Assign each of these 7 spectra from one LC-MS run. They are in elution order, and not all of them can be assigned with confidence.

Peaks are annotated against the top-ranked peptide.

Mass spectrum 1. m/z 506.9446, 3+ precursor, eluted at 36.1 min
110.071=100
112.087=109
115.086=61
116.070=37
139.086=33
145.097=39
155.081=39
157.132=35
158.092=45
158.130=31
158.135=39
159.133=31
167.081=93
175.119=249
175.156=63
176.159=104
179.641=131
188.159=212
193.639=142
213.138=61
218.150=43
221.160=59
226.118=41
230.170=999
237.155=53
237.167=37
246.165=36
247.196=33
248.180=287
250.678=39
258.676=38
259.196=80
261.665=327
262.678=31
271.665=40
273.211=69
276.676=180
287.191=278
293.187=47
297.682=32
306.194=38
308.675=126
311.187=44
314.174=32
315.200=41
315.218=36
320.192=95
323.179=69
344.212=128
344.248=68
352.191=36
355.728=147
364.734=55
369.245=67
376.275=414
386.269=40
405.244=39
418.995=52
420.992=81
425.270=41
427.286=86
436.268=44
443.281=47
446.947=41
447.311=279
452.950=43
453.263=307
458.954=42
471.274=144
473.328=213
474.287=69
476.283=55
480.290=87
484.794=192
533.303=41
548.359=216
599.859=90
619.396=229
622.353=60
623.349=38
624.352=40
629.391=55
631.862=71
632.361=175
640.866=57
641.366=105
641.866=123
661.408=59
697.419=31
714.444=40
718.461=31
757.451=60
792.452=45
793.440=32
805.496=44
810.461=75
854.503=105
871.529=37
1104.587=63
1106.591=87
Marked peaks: y1 +K(tmt) (376.275), y2 +A (447.311), y3 +T (548.359), y4 +A (619.396), y5 +V (718.461), y6 +S (805.496), b1 +(tmt)-R (386.269), b1++ (193.639), b2 +M(ox) (533.303), b3-H3PO4++ (308.675), b4-H3PO4++ (352.191), p-H3PO4+++ (474.287), immonium R-NH3 (112.087), intact tag (230.170)
Best match: (tmt)-RM(ox)T(ph)SVATAK(tmt)
Estimated confidence: highly likely
Next best: none close

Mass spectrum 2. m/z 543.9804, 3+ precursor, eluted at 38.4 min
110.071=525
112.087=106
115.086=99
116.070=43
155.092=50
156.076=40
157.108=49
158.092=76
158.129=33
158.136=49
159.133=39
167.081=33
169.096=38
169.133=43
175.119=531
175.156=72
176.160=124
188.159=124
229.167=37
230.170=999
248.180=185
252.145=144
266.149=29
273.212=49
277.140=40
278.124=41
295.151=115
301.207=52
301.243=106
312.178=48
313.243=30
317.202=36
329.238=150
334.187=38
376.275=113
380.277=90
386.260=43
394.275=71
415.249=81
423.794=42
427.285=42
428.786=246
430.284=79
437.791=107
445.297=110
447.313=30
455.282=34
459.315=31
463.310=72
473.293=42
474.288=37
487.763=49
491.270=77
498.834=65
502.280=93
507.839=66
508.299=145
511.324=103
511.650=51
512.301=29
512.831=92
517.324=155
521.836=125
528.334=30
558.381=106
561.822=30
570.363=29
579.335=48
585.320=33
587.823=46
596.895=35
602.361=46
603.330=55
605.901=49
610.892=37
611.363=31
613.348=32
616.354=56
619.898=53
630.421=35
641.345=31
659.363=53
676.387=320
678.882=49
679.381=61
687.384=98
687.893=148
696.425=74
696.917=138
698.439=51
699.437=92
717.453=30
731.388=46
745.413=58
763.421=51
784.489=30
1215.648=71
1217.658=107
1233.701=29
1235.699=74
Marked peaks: y1 +R (175.119), y2 +H (312.178), y4 +PV (508.299), y5 +A (579.335), y6 +P (676.387), b1 +(tmt)-V (329.238), b2 +T (430.284), b3++ +K(tmt) (394.275), b6++ +S(ph)PA (561.822), y1-H2O (157.108), y1-NH3 (158.092), y2-NH3 (295.151), y4-NH3 (491.270), y6-NH3 (659.363), y7-H3PO4 (745.413), y9-H3PO4++ (602.361), b4-H3PO4++ (428.786), b6-H3PO4++ (512.831), b8-H3PO4++ (610.892), a1 (301.243), p-H3PO4+++ (511.324), internal-PAP (266.149), internal-PVH (334.187), internal-PAPVH (502.280), immonium H (110.071), immonium R-NH3 (112.087), intact tag (230.170)
Best match: (tmt)-VTK(tmt)S(ph)PAPVHR
Estimated confidence: almost certain
Next best: none close

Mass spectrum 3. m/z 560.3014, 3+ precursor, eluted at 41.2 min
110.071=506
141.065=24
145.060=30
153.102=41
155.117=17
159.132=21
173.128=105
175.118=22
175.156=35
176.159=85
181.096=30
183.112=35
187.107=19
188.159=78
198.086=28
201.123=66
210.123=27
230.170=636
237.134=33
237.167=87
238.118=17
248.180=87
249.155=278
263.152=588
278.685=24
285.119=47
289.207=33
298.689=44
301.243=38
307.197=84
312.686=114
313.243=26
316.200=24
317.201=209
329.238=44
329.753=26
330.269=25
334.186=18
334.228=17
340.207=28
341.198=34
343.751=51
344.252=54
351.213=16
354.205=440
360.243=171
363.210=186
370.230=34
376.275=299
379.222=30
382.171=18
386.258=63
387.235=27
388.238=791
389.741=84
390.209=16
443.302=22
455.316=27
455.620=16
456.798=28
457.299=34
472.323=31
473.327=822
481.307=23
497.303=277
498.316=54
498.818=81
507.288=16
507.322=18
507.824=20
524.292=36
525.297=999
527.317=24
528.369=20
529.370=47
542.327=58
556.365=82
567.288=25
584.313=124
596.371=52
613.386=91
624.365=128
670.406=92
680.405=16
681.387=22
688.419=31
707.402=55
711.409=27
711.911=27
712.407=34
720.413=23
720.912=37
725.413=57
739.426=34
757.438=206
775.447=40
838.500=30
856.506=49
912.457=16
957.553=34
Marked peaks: y1 +K(tmt) (376.275), y2 +P (473.327), y2++ (237.167), b1 +(tmt)-S (317.201), b2 +A (388.238), b3 +H (525.297), b3++ (263.152), b4 +V (624.365), b4++ (312.686), b5 +T (725.413), b5++ (363.210), y2-H2O (455.316), y3-H3PO4 (556.365), y3-H3PO4++ (278.685), y4-H3PO4 (613.386), y4-H3PO4++ (307.197), y5-H3PO4 (670.406), y6-H3PO4 (757.438), y6-H3PO4++ (379.222), y7-H3PO4 (856.506), y8-H3PO4 (957.553), b2-H2O (370.230), b3-H2O (507.288), b5-H2O (707.402), b5-H2O++ (354.205), a1 (289.207), a2 (360.243), a3 (497.303), a4 (596.371), internal-SG (145.060), internal-VT-CO (173.128), internal-VT-H2O (183.112), internal-VS (187.107), internal-VT (201.123), internal-HV (237.134), immonium H (110.071), intact tag (230.170)
Best match: (tmt)-SAHVTVSGGT(ph)PK(tmt)
Estimated confidence: almost certain
Next best: none close

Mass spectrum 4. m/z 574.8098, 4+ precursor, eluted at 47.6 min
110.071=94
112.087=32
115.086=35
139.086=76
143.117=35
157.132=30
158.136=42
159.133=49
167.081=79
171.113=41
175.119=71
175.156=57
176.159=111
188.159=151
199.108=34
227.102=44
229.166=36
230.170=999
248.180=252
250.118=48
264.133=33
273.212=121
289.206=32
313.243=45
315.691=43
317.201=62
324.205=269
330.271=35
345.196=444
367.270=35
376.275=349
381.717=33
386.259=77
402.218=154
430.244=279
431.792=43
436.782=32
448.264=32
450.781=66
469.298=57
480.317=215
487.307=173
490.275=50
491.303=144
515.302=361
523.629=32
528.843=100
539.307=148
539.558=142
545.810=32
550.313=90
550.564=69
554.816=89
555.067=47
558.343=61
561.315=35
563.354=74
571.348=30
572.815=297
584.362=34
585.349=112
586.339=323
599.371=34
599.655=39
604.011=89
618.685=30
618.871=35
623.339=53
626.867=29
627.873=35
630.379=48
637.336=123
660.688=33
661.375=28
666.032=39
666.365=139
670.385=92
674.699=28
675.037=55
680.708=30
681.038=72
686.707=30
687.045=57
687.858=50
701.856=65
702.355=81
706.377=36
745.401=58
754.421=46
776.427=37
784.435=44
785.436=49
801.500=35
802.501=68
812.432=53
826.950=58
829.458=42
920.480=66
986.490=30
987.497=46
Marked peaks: y1 +K(tmt) (376.275), y2 +D (491.303), y3++ +R (324.205), y4++ +D (381.717), y5++ +P (430.244), b1 +(tmt)-D (345.196), b2 +G (402.218), b3 +L (515.302), b4 +A (586.339), b6 +PE (812.432), b7++ +K(tmt) (585.349), y3-NH3 (630.379), y3-NH3++ (315.691), y4-NH3 (745.401), b8-H2O++ (626.867), b9-H3PO4++ (670.385), b11-H3PO4++ (776.427), a1 (317.201), a3 (487.307), a4 (558.343), a6 (784.435), p-H3PO4++++ (550.313), internal-PEK(tmt) (584.362), immonium R-NH3 (112.087), intact tag (230.170), p-H3PO4++++ iso1 (550.564)
Best match: (tmt)-DGLAPEK(tmt)TS(ph)PDRDK(tmt)
Estimated confidence: about even
Next best: (tmt)-DGLAPEK(tmt)T(ph)SPDRDK(tmt) (about even)
The doubt is over which residue is modified.

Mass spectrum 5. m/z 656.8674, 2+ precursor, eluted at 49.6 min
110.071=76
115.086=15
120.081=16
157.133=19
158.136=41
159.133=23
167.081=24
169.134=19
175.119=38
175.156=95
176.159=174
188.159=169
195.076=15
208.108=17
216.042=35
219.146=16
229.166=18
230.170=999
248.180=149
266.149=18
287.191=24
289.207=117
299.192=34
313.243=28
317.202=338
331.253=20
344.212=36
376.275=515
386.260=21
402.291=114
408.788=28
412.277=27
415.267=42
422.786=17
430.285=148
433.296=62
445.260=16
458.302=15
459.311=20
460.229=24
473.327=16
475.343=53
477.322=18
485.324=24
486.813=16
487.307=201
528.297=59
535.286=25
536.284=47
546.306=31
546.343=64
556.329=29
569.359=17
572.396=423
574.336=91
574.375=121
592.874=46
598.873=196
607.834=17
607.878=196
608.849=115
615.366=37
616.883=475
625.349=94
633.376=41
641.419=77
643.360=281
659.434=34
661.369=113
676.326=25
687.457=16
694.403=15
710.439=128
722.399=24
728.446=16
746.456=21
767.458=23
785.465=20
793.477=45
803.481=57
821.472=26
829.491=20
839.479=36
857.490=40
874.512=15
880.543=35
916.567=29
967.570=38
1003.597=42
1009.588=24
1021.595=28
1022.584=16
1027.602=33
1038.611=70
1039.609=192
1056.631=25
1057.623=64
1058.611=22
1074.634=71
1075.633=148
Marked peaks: y1 +K(tmt) (376.275), y2 +V (475.343), y3 +P (572.396), b1 +(tmt)-S (317.202), b2 +L (430.285), b3 +G (487.307), b4 +S (574.336), y4-H3PO4 (641.419), y5-H3PO4 (728.446), y6-H3PO4 (785.465), b2-H2O (412.277), b4-H2O (556.329), b5-H3PO4 (643.360), b7-H3PO4 (839.479), a1 (289.207), a2 (402.291), a3 (459.311), a4 (546.343), p-H3PO4++ (607.878), intact tag (230.170)
Best match: (tmt)-SLGSS(ph)PVK(tmt)
Estimated confidence: almost certain
Next best: none close

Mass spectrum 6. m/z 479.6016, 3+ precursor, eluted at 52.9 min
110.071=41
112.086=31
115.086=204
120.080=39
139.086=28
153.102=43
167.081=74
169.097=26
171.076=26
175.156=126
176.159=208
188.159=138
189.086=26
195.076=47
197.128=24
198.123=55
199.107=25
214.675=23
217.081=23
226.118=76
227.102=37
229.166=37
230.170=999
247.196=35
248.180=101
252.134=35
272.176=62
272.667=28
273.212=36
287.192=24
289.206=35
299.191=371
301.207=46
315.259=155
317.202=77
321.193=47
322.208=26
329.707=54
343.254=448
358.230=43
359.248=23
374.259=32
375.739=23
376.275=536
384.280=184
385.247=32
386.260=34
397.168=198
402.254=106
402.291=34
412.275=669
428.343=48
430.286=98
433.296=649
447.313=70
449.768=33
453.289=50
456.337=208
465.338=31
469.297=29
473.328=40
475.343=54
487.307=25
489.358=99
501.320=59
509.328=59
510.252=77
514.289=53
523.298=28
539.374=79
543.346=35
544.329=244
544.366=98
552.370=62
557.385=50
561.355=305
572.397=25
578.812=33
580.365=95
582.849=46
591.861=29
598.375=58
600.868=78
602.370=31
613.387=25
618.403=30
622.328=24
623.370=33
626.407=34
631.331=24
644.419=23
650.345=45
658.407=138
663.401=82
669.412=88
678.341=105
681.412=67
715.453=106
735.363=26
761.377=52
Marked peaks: y1 +K(tmt) (376.275), y2 +G (433.296), y3 +Q (561.355), y4 +P (658.407), y4++ (329.707), b1 +(tmt)-S(ph) (397.168), b2 +L (510.252), b4 +PA (678.341), y1-NH3 (359.248), y3-H2O (543.346), y3-NH3 (544.329), y3-NH3++ (272.667), y4-NH3++ (321.193), b2-H3PO4 (412.275), b3-H3PO4 (509.328), b4-H3PO4 (580.365), b5-H3PO4 (681.412), b5-H2O (761.377), a4 (650.345), intact tag (230.170)
Best match: (tmt)-S(ph)LPATPQGK(tmt)
Estimated confidence: almost certain
Next best: none close

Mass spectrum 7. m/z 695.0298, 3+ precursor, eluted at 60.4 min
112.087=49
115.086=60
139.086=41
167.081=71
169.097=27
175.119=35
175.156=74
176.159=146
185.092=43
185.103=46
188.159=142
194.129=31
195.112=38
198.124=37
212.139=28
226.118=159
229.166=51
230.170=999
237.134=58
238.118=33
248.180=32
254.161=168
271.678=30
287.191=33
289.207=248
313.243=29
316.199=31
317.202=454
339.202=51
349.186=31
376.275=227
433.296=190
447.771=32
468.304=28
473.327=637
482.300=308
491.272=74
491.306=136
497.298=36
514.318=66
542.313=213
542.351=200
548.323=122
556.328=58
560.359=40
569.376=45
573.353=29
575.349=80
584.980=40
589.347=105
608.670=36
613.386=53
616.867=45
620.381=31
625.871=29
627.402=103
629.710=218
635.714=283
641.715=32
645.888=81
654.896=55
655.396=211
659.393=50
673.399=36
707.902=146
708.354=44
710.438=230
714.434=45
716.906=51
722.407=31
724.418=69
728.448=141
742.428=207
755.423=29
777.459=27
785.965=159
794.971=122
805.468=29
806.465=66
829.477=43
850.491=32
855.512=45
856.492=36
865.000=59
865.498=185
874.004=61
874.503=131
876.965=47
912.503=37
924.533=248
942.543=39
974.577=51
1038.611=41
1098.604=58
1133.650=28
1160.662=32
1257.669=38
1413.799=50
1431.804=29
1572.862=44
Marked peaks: y1 +K(tmt) (376.275), y2 +P (473.327), b1 +(tmt)-S (317.202), b3 +PQ (542.313), b4 +L (655.396), b5 +S (742.428), b6 +L (855.512), y3-H3PO4 (542.351), y3-H3PO4++ (271.678), y4-H3PO4 (613.386), y5-H3PO4 (710.438), y7-H3PO4++ (482.300), b5-H2O (724.418), b7-H3PO4 (924.533), b9-H3PO4++ (589.347), a1 (289.207), a3 (514.318), a4 (627.402), a5 (714.434), internal-PQL (339.202), immonium R-NH3 (112.087), intact tag (230.170)
Best match: (tmt)-SPQLSLS(ph)PRPAS(ph)PK(tmt)
Estimated confidence: almost certain
Next best: none close

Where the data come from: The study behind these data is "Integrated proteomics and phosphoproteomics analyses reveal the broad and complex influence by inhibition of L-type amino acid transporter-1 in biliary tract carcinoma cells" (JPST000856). Organism of origin: Homo sapiens. Conditions of this sample: strain: KKU-100; material: biliary tract cancer cells; extract: IMAC phosphopeptide enrichment. The proteins had been digested by trypsin. Which instrument? Q Exactive.